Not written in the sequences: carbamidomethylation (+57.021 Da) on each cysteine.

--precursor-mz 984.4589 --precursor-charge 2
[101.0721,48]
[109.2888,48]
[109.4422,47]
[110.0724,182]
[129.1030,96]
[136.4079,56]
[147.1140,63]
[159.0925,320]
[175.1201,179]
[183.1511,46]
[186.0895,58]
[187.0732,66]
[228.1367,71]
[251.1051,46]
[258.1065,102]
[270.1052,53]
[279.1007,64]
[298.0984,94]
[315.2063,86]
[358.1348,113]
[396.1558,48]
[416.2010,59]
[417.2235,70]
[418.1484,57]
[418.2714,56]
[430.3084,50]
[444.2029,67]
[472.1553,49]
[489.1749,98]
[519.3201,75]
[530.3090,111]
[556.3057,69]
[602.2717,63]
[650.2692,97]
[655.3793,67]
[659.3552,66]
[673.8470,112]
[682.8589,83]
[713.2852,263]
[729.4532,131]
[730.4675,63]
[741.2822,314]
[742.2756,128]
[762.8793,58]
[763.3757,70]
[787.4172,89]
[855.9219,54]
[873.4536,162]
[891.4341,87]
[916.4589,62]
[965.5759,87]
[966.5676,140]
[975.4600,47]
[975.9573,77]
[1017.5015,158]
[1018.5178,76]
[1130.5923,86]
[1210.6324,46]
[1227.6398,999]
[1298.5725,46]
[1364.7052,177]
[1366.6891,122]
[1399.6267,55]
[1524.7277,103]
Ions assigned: [(101.07, "Q immonium"), (110.07, "H immonium"), (159.09, "W immonium"), (175.12, "y1"), (187.07, "b2"), (258.11, "b3"), (270.11, "int CH-CO"), (298.10, "int CH"), (417.22, "y3"), (530.31, "y4"), (659.36, "y5"), (673.85, "y11-H2O++"), (682.86, "y11++"), (713.29, "a6"), (741.28, "b6"), (762.88, "y12++"), (763.38, "y12++ iso1"), (787.42, "y6"), (855.92, "y13++"), (891.43, "y14++"), (916.46, "y7"), (975.46, "p-H2O++"), (975.96, "p-NH3++"), (1017.50, "y8"), (1130.59, "y9"), (1210.63, "y10-NH3"), (1227.64, "y10"), (1364.71, "y11"), (1524.73, "y12")]
Leading candidate: GEAWCHPITEQEIQNR (confidence 0.99)
Molecular formula: C83H126N26O28S
Calculated monoisotopic mass: 1966.8956 Da
Bonds covered: 13 of 15
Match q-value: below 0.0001
From protein: Glucosidase 2 subunit beta (FOB64_000851, A0A8H6F593)
Location: 442-457
Species: Candida albicans
Stretches of unproven order: G1-E2, Q14-N15

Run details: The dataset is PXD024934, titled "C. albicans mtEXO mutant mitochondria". This sample is of Candida albicans origin. Sample conditions: material: isolated mitochondria; extract: FASP trypsin digest. The digest was prepared with trypsin. Instrument: LTQ Orbitrap Elite; fragmentation: HCD.